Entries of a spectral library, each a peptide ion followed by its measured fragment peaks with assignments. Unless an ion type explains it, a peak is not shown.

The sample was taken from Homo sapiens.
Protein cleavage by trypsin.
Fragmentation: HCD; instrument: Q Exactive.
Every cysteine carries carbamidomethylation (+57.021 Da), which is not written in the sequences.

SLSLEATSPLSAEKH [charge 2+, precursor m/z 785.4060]
<pre>
1369.699 = 21 <y13>
1351.680 = 11 <y13-18>
1282.667 = 25 <y12>
1169.575 = 71 <y11>
1151.578 = 15 <y11-18>
1040.537 = 100 <y10>
1022.525 = 8 <y10-18>
969.499 = 78 <y9>
868.451 = 62 <y8>
850.432 = 7 <y8-18>
781.419 = 87 <y7>
771.392 = 10 <b8-18>
684.361 = 13 <y6>
626.352 = 30 <internal PLSAEK>
583.307 = 7 <b6-18>
571.280 = 36 <y5>
530.284 = 15 <b5>
512.272 = 18 <b5-18>
498.256 = 15 <internal PLSAE>
413.214 = 17 <y3>
401.201 = 8 <internal SLEA>
383.231 = 32 <b4-18>
330.165 = 26 <internal SLE>
288.155 = 54 <b3>
284.171 = 20 <y2>
270.144 = 49 <b3-18>
243.133 = 9 <internal LE>
215.139 = 7 <internal LE-28>
201.123 = 64 <b2>
183.113 = 7 <b2-18>
173.128 = 92 <a2>
156.077 = 43 <y1>
110.071 = 12 <imm. H>
</pre>
ID confidence: near certain, 99%

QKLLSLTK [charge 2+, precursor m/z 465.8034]
<pre>
674.446 = 16 <y6>
561.365 = 4 <y5>
448.281 = 11 <y4>
353.218 = 7 <b3-17>
257.161 = 8 <b2>
248.161 = 8 <y2>
240.135 = 21 <b2-17>
239.150 = 8 <b2-18>
147.113 = 32 <y1>
130.086 = 20 <y1-17>
129.102 = 77 <y1-18>
101.072 = 12 <a1>
86.097 = 100 <imm. L/I>
84.081 = 48 <imm. K-17>
84.045 = 16 <imm. Q-17>
74.061 = 19 <imm. T>
</pre>
ID confidence: near certain, 99%

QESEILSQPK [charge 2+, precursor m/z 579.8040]
<pre>
1030.537 = 4 <y9>
901.497 = 40 <y8>
897.434 = 8 <b8-18>
814.465 = 11 <y7>
685.423 = 40 <y6>
682.342 = 9 <b6-18>
572.340 = 71 <y5>
569.256 = 12 <b5-18>
459.256 = 42 <y4>
457.156 = 24 <b4-17>
456.171 = 10 <b4-18>
372.222 = 6 <y3>
354.212 = 7 <y3-18>
330.165 = 9 <internal SEI>
328.113 = 16 <b3-17>
327.129 = 5 <b3-18>
258.108 = 18 <b2>
244.165 = 100 <y2>
240.097 = 16 <b2-18>
230.113 = 25 <a2>
226.155 = 16 <y2-18>
147.113 = 59 <y1>
130.086 = 18 <y1-17>
129.102 = 68 <y1-18>
102.055 = 16 <imm. E>
101.107 = 5 <imm. K>
101.071 = 21 <a1>
86.097 = 34 <imm. L/I>
84.081 = 39 <imm. K-17>
84.045 = 29 <imm. E-18>
</pre>
ID confidence: near certain, 99%

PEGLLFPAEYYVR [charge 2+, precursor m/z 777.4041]
<pre>
1456.756 = 6 <y12>
1327.706 = 19 <y11>
1270.688 = 4 <y10>
1157.599 = 31 <y9>
1044.515 = 49 <y8>
1027.486 = 3 <y8-17>
897.447 = 100 <y7>
880.421 = 3 <y7-17>
800.397 = 7 <y6>
729.360 = 4 <y5>
657.361 = 7 <b6>
629.366 = 7 <a6>
600.315 = 9 <y4>
522.762 = 2 <y8(2+)>
510.291 = 12 <b5>
492.280 = 2 <b5-18>
482.298 = 14 <a5>
461.203 = 2 <internal PAEY>
437.249 = 1 <y3>
397.208 = 25 <b4>
369.213 = 25 <a4>
300.155 = 3 <internal EGL>
298.139 = 3 <internal PAE>
284.195 = 4 <internal GLL>
284.124 = 33 <b3>
227.103 = 20 <b2>
199.108 = 13 <a2>
187.072 = 2 <internal EG>
175.119 = 7 <y1>
171.113 = 2 <internal GL>
169.097 = 2 <internal PA>
143.118 = 1 <internal GL-28>
136.076 = 5 <imm. Y>
120.081 = 12 <imm. F>
</pre>
ID confidence: near certain, 99%

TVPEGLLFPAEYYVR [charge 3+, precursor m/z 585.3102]
<pre>
1327.707 = 6 <y11>
1157.599 = 11 <y9>
1044.513 = 16 <y8>
897.446 = 100 <y7>
880.418 = 2 <y7-17>
879.436 = 2 <y7-18>
800.392 = 34 <y6>
729.356 = 35 <y5>
710.403 = 2 <b7>
692.397 = 6 <b7-18>
657.360 = 21 <internal PEGLLF>
624.266 = 2 <internal PAEYY>
600.313 = 24 <y4>
597.324 = 2 <b6>
510.292 = 21 <internal PEGLL>
466.229 = 2 <b5-18>
461.203 = 2 <internal PAEY>
437.251 = 9 <y3>
420.222 = 2 <y3-17>
397.208 = 23 <internal PEGL>
298.140 = 8 <internal PAE>
284.195 = 3 <internal GLL>
284.124 = 19 <internal PEG>
274.186 = 3 <y2>
257.161 = 2 <y2-17>
227.102 = 13 <internal PE>
201.123 = 8 <b2>
199.108 = 6 <internal PE-28>
175.119 = 8 <y1>
173.128 = 43 <a2>
169.097 = 8 <internal PA>
141.102 = 7 <internal PA-28>
136.076 = 5 <imm. Y>
</pre>
ID confidence: near certain, 99%

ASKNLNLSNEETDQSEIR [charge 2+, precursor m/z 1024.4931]
<pre>
1889.910 = 12 <y16>
1761.824 = 28 <y15>
1647.778 = 22 <y14>
1534.696 = 59 <y13>
1517.685 = 9 <y13-17>
1420.651 = 40 <y12>
1416.659 = 9 <b13>
1403.629 = 4 <y12-17>
1307.569 = 100 <y11>
1290.544 = 11 <y11-17>
1289.566 = 4 <y11-18>
1220.528 = 25 <y10>
1106.495 = 21 <y9>
1015.492 = 19 <precursor-18(2+)>
977.448 = 23 <y8>
959.449 = 4 <y8-18>
848.408 = 23 <y7>
811.420 = 4 <b8-17>
747.356 = 8 <y6>
741.422 = 17 <b7>
724.396 = 11 <b7-17>
723.408 = 4 <b7-18>
632.334 = 40 <y5>
628.337 = 9 <b6>
611.315 = 9 <b6-17>
514.300 = 22 <b5>
504.277 = 10 <y4>
496.285 = 9 <b5-18>
486.303 = 4 <a5>
401.215 = 19 <b4>
383.202 = 10 <b4-18>
288.202 = 21 <y2>
228.134 = 8 <internal NL>
216.134 = 5 <internal SK>
175.118 = 18 <y1>
</pre>
ID confidence: near certain, 99%